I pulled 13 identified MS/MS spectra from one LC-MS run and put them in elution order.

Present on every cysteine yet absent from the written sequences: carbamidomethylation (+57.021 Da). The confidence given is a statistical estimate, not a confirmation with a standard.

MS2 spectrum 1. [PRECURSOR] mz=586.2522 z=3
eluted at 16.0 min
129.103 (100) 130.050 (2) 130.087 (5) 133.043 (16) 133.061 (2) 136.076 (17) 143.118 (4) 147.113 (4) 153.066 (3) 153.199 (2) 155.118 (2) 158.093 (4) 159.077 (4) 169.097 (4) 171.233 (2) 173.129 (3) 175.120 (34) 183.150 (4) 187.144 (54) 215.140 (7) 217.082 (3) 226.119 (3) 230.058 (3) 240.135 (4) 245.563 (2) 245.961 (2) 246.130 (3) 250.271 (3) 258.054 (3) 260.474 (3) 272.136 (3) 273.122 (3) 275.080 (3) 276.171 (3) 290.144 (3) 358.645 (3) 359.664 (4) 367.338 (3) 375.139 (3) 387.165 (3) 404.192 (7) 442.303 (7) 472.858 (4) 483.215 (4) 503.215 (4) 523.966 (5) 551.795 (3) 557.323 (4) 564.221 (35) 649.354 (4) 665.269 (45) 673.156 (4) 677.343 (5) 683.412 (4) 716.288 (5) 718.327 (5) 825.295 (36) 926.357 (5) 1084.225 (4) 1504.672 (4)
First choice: TLKVDCNTCTCNDR (0.99)
Molecular formula: C66H113N23O27S3
Monoisotopic mass: 1755.7338 Da
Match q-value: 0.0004
From protein: Mucin-5AC (LOC106562293, A0ABM3CII3)
Organism: Salmo salar
Annotation: 175.120 (y1+) | 290.144 (y2+) | 404.192 (y3+) | 564.221 (y4+) | 665.269 (y5+) | 825.295 (y6+) | 926.357 (y7+) | 215.140 (b2+) | 442.303 (b4+) | 557.323 (b5+) | 158.093 (y1-NH3+) | 272.136 (y2-H2O+) | 273.122 (y2-NH3+) | 387.165 (y3-NH3+) | 187.144 (a2+) | 275.080 (CN internal) | 133.043 (C(cam) immonium)

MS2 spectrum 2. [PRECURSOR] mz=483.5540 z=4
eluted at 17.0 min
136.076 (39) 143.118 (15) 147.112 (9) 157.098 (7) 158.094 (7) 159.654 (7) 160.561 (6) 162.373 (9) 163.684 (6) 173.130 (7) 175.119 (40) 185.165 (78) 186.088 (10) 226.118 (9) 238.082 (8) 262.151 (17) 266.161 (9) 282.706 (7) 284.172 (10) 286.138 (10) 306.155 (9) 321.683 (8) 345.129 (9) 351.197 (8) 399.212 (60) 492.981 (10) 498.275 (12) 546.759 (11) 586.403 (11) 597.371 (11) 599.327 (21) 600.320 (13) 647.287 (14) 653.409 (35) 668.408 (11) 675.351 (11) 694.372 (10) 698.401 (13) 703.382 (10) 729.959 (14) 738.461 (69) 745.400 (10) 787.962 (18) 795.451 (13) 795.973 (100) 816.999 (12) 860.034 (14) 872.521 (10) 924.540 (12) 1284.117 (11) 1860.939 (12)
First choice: LVKDGLIIRKPVTVHSR (0.99)
Molecular formula: C87H155N27O22
Monoisotopic mass: 1930.1840 Da
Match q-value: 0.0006
Annotation: 175.119 (y1+) | 262.151 (y2+) | 399.212 (y3+) | 498.275 (y4+) | 599.327 (y5+) | 698.401 (y6+) | 795.451 (y7+) | 653.409 (y11++) | 738.461 (y13++) | 795.973 (y14++) | 860.034 (y15++) | 158.094 (y1-NH3+) | 729.959 (y13-NH3++) | 185.165 (a2+) | 286.138 (DGL internal)

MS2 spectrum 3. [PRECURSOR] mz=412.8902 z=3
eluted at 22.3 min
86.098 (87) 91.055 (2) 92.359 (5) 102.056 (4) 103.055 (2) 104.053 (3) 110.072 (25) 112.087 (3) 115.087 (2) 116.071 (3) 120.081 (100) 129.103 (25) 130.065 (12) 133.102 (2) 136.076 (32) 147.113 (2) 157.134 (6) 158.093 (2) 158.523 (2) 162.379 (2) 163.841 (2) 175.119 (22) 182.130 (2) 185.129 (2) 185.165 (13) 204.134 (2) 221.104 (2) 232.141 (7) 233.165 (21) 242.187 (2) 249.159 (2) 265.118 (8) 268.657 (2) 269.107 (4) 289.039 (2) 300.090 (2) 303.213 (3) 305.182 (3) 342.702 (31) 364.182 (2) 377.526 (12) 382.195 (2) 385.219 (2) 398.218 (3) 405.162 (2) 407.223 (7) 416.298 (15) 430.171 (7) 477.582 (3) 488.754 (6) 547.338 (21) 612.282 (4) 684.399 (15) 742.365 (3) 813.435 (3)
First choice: FIYEHMIKR (0.99)
Molecular formula: C58H89N15O13S
Monoisotopic mass: 1235.6485 Da
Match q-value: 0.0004
Annotation: 175.119 (y1+) | 303.213 (y2+) | 416.298 (y3+) | 547.338 (y4+) | 684.399 (y5+) | 342.702 (y5++) | 813.435 (y6+) | 407.223 (y6++) | 488.754 (y7++) | 158.093 (y1-NH3+) | 398.218 (y6-H2O++) | 233.165 (a2+) | 242.187 (IK internal) | 269.107 (HM internal) | 430.171 (YEH internal) | 86.098 (L/I immonium) | 102.056 (E immonium) | 104.053 (M immonium) | 110.072 (H immonium) | 112.087 (R-NH3 immonium) | 120.081 (F immonium) | 136.076 (Y immonium)

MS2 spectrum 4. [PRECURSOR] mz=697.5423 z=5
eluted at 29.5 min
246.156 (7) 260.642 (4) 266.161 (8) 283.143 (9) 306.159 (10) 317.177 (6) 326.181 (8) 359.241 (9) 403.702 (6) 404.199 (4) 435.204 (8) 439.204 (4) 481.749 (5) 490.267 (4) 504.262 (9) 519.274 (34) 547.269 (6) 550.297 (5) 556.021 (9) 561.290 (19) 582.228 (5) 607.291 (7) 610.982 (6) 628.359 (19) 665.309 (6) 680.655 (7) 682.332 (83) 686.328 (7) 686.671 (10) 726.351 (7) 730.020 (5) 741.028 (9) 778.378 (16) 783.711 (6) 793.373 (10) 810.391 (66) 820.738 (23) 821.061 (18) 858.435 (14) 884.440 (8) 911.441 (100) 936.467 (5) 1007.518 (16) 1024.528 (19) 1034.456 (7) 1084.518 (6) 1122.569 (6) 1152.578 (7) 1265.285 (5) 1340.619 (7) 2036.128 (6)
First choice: HKQEGVGSLANPEKHSNQDFQQLTQYCLAR (0.90)
Molecular formula: C148H231N47O49S
Monoisotopic mass: 3482.6749 Da
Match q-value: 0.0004
From protein: Calpain-1 catalytic subunit (LOC106611381, A0A1S3SRP7)
Organism: Salmo salar
Annotation: 246.156 (y2+) | 359.241 (y3+) | 519.274 (y4+) | 682.332 (y5+) | 810.391 (y6+) | 911.441 (y7+) | 1024.528 (y8+) | 1152.578 (y9+) | 266.161 (b2+) | 1007.518 (b10+) | 504.262 (b10++) | 561.290 (b11++) | 686.328 (b19+++) | 820.738 (b22+++) | 858.435 (b23+++) | 665.309 (y5-NH3+) | 793.373 (y6-NH3+)

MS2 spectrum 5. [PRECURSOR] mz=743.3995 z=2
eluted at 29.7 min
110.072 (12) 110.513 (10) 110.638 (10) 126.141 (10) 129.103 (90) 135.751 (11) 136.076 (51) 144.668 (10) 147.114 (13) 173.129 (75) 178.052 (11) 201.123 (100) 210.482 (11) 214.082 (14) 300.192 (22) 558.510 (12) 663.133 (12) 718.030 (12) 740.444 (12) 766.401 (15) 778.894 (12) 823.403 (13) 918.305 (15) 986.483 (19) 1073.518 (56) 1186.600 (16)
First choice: SLVLSGYGGYDKVK (0.90)
Molecular formula: C68H108N16O21
Monoisotopic mass: 1484.7875 Da
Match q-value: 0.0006
Annotation: 147.114 (y1+) | 766.401 (y7+) | 986.483 (y9+) | 1073.518 (y10+) | 1186.600 (y11+) | 201.123 (b2+) | 300.192 (b3+) | 129.103 (y1-H2O+) | 173.129 (a2+) | 136.076 (Y immonium)

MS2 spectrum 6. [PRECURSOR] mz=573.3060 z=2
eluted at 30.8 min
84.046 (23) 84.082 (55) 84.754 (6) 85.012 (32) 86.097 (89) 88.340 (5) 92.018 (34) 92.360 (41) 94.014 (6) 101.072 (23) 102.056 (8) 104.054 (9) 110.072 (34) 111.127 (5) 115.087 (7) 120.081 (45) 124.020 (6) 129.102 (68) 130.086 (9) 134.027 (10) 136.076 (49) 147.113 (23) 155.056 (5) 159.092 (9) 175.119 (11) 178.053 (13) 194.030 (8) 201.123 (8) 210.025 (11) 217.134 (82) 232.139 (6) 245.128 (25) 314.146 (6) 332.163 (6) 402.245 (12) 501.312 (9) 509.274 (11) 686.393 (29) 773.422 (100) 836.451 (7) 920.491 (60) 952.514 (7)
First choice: GAPFSGQVGLGR (0.99)
Molecular formula: C50H80N16O15
Monoisotopic mass: 1144.5989 Da
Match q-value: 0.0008
Annotation: 175.119 (y1+) | 232.139 (y2+) | 402.245 (y4+) | 501.312 (y5+) | 686.393 (y7+) | 773.422 (y8+) | 920.491 (y9+) | 509.274 (y10++) | 101.072 (a2+) | 86.097 (L/I immonium) | 120.081 (F immonium)

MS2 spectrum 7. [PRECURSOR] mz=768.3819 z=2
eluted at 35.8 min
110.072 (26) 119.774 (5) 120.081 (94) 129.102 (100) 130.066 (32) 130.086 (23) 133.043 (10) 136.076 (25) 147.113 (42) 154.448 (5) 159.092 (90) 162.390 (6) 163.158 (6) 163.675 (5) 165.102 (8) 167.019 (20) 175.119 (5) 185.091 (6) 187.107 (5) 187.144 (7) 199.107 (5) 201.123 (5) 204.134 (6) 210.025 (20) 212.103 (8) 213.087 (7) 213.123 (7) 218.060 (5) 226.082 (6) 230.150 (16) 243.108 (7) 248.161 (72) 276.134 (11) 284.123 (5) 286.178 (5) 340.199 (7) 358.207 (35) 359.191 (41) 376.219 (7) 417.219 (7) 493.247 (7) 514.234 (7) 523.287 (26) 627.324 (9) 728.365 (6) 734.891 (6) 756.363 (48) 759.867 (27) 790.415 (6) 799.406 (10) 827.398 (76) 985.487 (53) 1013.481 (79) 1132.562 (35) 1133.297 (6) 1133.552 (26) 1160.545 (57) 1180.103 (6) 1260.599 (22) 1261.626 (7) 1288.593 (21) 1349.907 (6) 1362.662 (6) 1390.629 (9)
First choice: NQRDLEAWFQTK (0.99)
Molecular formula: C68H102N20O21
Monoisotopic mass: 1534.7528 Da
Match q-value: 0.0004
Annotation: 147.113 (y1+) | 248.161 (y2+) | 376.219 (y3+) | 523.287 (y4+) | 243.108 (b2+) | 514.234 (b4+) | 627.324 (b5+) | 756.363 (b6+) | 827.398 (b7+) | 1013.481 (b8+) | 1160.545 (b9+) | 1288.593 (b10+) | 129.102 (y1-H2O+) | 130.086 (y1-NH3+) | 230.150 (y2-H2O+) | 358.207 (y3-H2O+) | 359.191 (y3-NH3+) | 226.082 (b2-NH3+) | 728.365 (a6+) | 799.406 (a7+) | 985.487 (a8+) | 759.867 (precursor-NH3++) | 276.134 (FQ internal) | 120.081 (F immonium) | 159.092 (W immonium)

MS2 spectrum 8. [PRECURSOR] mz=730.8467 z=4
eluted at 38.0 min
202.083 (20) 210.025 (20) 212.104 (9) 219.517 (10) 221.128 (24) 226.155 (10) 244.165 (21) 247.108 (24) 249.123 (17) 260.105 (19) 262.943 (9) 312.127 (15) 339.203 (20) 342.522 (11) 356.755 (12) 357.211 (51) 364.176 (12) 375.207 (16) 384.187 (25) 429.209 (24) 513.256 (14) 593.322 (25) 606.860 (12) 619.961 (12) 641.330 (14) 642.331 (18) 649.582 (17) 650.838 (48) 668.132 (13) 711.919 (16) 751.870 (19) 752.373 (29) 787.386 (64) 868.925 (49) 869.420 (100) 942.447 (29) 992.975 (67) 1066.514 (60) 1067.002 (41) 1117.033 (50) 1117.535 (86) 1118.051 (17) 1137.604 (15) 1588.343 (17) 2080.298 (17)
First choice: AGSNVMQTFTFYASDDKLENRGNAQR (0.90)
Molecular formula: C123H190N38O43S
Monoisotopic mass: 2919.3570 Da
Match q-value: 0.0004
From protein: Betaine--homocysteine S-methyltransferase 1 (bhmt, A0A1S3LST5)
Organism: Salmo salar
Annotation: 593.322 (y10++) | 650.838 (y11++) | 751.870 (y13++) | 787.386 (y14++) | 868.925 (y15++) | 942.447 (y16++) | 992.975 (y17++) | 1066.514 (y18++) | 1117.033 (y19++) | 429.209 (b5+) | 642.331 (y11-NH3++) | 312.127 (b4-H2O+) | 357.211 (DKL internal) | 752.373 (y13++ 13C) | 869.420 (y15++ 13C) | 1117.535 (y19++ 13C)

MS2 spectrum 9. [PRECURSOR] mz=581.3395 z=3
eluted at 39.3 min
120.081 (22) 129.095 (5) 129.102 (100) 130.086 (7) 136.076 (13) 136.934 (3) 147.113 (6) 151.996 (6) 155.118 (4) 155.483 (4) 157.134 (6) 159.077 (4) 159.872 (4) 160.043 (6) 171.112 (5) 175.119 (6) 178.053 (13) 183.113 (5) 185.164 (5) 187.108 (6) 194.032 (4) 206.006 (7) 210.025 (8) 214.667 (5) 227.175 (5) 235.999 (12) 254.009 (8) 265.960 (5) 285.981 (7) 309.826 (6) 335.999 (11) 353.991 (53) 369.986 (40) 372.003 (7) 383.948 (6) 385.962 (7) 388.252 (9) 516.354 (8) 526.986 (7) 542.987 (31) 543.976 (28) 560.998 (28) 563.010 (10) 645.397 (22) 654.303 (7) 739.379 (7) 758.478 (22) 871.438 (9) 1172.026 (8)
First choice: KAPSSELSALIEKLQK (0.90)
Molecular formula: C77H136N20O25
Monoisotopic mass: 1740.9985 Da
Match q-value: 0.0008
Annotation: 147.113 (y1+) | 388.252 (y3+) | 516.354 (y4+) | 645.397 (y5+) | 758.478 (y6+) | 871.438 (b9+) | 129.102 (y1-H2O+) | 130.086 (y1-NH3+) | 183.113 (b2-NH3+)

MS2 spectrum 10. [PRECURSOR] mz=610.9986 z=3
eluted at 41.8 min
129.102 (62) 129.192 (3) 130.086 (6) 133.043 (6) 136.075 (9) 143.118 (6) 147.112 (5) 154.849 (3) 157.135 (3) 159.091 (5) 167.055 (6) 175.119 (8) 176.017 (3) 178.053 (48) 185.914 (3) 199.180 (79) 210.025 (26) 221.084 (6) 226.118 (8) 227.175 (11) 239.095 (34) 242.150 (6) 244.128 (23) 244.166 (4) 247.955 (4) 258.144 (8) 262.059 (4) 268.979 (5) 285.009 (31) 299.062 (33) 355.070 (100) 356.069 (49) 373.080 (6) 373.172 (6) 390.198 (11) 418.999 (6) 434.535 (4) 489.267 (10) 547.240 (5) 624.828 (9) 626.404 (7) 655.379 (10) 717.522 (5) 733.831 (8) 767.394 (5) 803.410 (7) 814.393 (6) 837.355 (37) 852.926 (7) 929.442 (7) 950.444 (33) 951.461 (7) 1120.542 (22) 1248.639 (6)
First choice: LIAGIDKGILGMCVNEK (0.99)
Molecular formula: C79H139N21O24S2
Monoisotopic mass: 1829.9743 Da
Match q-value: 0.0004
From protein: peptidylprolyl isomerase (FKB10, C0HBH7)
Organism: Salmo salar
Annotation: 147.112 (y1+) | 390.198 (y3+) | 489.267 (y4+) | 837.355 (y7+) | 950.444 (y8+) | 1120.542 (y10+) | 1248.639 (y11+) | 624.828 (y11++) | 767.394 (y14++) | 227.175 (b2+) | 129.102 (y1-H2O+) | 130.086 (y1-NH3+) | 258.144 (y2-H2O+) | 373.172 (y3-NH3+) | 199.180 (a2+) | 242.150 (IAG internal) | 133.043 (C(cam) immonium)

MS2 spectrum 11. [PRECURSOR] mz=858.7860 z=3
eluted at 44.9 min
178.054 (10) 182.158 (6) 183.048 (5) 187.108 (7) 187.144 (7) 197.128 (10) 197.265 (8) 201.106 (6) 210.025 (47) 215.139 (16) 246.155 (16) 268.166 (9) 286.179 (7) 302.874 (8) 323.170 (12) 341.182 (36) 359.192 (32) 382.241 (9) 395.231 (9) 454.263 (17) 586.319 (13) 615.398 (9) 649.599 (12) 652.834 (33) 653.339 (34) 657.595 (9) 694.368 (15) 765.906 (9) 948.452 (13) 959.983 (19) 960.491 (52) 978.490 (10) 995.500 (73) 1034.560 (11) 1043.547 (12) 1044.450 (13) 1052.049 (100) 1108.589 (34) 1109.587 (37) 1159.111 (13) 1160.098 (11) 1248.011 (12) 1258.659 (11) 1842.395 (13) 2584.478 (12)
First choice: GSITIIAEEIKDNRVVNFEAEAR (0.90)
Molecular formula: C111H184N32O38
Monoisotopic mass: 2573.3449 Da
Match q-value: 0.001
From protein: Copine-3 (cpne3, A0A1S3NBR9)
Organism: Salmo salar
Annotation: 246.155 (y2+) | 652.834 (y11++) | 959.983 (y16++) | 995.500 (y17++) | 1052.049 (y18++) | 1108.589 (y19++) | 1159.111 (y20++) | 359.192 (b4+) | 341.182 (b4-H2O+) | 454.263 (b5-H2O+) | 187.144 (IT-CO internal) | 197.128 (IT-H2O internal) | 215.139 (IT internal) | 653.339 (y11++ 13C)

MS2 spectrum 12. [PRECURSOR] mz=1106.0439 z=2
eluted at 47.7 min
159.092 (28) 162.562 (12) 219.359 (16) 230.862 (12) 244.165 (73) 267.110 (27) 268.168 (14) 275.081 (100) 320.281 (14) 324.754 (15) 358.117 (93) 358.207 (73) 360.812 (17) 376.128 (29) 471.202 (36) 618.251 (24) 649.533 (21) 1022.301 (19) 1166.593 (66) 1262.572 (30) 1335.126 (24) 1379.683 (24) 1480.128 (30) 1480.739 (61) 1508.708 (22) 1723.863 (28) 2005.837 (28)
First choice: NCTIELTNVTTGYCLINPK (0.90)
Molecular formula: C94H155N25O32S2
Monoisotopic mass: 2210.0711 Da
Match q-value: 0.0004
Annotation: 244.165 (y2+) | 358.207 (y3+) | 1166.593 (y10+) | 1379.683 (y12+) | 1480.739 (y13+) | 275.081 (b2+) | 376.128 (b3+) | 618.251 (b5+) | 358.117 (b3-H2O+) | 471.202 (b4-H2O+)

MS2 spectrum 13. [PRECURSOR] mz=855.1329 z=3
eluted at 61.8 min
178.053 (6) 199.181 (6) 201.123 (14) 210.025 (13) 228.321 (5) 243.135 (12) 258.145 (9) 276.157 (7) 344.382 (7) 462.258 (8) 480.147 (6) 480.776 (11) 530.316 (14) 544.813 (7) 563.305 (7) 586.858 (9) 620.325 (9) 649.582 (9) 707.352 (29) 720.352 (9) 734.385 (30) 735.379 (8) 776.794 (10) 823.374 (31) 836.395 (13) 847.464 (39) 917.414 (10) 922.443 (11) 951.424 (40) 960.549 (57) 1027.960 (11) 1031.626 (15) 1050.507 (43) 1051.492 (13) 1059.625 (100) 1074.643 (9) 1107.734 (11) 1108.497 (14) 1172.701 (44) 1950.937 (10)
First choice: IVSRYDIIVILEVVDESGTSVEK (0.99)
Molecular formula: C114H191N27O39
Monoisotopic mass: 2562.3792 Da
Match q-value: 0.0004
Annotation: 276.157 (y2+) | 462.258 (y4+) | 563.305 (y5+) | 620.325 (y6+) | 707.352 (y7+) | 836.395 (y8+) | 951.424 (y9+) | 1050.507 (y10+) | 734.385 (b6+) | 847.464 (b7+) | 960.549 (b8+) | 480.776 (b8++) | 1059.625 (b9+) | 530.316 (b9++) | 1172.701 (b10+) | 586.858 (b10++) | 258.145 (y2-H2O+) | 1031.626 (a9+) | 243.135 (LE internal)

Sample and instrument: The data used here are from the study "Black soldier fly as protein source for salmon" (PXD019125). The origin of the sample is Salmo salar. Experimental condition: material: skin mucus; time: 7 weeks of feeding. The enzyme used for digestion was trypsin. How were the spectra acquired? On Q Exactive, using HCD.